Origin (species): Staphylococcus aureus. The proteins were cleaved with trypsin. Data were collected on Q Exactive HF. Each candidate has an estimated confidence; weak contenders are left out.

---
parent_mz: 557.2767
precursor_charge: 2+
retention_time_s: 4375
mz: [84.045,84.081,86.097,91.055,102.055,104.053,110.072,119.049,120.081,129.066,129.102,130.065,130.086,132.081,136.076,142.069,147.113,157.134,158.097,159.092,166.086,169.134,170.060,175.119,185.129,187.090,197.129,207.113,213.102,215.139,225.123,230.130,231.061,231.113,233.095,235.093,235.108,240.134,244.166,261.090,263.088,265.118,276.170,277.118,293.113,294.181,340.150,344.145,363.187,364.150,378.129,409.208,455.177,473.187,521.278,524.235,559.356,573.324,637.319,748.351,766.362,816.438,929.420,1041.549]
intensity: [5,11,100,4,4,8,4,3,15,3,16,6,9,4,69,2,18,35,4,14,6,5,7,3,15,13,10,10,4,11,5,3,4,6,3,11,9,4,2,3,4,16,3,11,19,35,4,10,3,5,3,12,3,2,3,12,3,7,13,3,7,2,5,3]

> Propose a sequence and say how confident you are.
LAYEIN[Deamidated]DFK (high)

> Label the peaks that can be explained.
  86.10 Imm-L/I
  136.08 Imm-Y
  157.13 a2
  294.18 y2
  293.11 int YE
  147.11 y1
  129.10 y1-H2O
  265.12 int YE-CO
  120.08 Imm-F
  185.13 b2
  637.32 y5
  409.21 y3
  524.24 y4
  84.08 Imm-K-NH3
  207.11 int AY-CO
  344.15 int IN[Deamidated]D
  235.11 int AY
  130.09 y1-NH3
  766.36 y6
  929.42 y7
  84.05 Imm-E-H2O
  364.15 int AYE
  102.06 Imm-E
  231.06 int N[Deamidated]D
  748.35 y6-H2O
  276.17 y2-H2O
  378.13 int N[Deamidated]DF
  473.19 int EIN[Deamidated]D

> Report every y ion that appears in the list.
y1, y2, y3, y4, y5, y6 and y7.

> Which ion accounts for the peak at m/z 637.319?
The peak at m/z 637.319 is y5: the last 5 residues (INDFK), charge 1+.

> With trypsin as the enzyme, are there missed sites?
Zero.

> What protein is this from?
Small ribosomal subunit protein bS6 (rpsF, P66595), residues 48 to 56.